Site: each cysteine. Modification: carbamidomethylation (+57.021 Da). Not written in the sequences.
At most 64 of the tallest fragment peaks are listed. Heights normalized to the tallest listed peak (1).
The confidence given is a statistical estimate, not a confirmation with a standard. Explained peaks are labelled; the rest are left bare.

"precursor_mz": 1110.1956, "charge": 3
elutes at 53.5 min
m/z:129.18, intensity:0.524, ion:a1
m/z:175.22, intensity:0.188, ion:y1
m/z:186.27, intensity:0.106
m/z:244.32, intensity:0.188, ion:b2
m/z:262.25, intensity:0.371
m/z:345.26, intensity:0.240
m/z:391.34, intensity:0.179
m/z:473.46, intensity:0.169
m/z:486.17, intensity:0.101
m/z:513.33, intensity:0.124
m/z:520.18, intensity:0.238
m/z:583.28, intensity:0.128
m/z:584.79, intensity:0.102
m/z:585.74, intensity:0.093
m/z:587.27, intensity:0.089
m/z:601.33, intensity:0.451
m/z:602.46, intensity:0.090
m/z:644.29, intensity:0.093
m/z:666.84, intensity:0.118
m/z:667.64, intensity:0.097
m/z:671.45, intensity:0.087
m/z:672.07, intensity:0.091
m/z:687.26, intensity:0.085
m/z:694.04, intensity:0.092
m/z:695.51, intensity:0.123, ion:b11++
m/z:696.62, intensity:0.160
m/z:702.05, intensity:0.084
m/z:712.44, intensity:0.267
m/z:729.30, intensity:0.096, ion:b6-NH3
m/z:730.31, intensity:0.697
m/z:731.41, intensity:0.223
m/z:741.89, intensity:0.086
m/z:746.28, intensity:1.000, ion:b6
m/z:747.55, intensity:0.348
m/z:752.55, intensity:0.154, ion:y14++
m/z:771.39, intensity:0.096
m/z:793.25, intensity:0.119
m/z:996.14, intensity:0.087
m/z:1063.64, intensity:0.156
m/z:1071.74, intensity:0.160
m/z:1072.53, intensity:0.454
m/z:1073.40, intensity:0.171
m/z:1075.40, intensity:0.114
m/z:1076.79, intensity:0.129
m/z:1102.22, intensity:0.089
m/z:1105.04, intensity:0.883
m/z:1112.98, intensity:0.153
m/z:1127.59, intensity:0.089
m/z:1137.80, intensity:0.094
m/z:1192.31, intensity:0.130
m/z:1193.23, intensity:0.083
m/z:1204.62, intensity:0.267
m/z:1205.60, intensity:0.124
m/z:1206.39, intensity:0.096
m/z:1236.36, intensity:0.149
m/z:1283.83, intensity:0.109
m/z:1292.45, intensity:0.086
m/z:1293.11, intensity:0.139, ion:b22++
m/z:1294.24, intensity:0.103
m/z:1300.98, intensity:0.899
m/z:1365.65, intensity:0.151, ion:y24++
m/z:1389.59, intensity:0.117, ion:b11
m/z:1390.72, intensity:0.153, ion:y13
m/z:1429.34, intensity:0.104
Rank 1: RSLLEM(+15.99)YADFM(+15.99)SHPDLFIGITNGATPEDR
Conf.: 0.45
Other candidates: AWTTAESLTQETASFSVQERPSELTWESR at M+1 - 0.05; something else - 0.50
The fragments do not clearly separate these candidates.
Measured neutral mass: 3327.565 Da

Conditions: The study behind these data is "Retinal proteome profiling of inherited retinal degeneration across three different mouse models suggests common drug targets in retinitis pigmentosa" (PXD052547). This one is from Mus musculus. Sample conditions: material: retina; genotype: RhoP23H/WT heterozygous; health: retinitis pigmentosa model (autosomal dominant). The sample was digested using trypsin. How were the spectra acquired? On Orbitrap Fusion Lumos, using HCD. The fragment scans are low resolution (about ±0.5 m/z).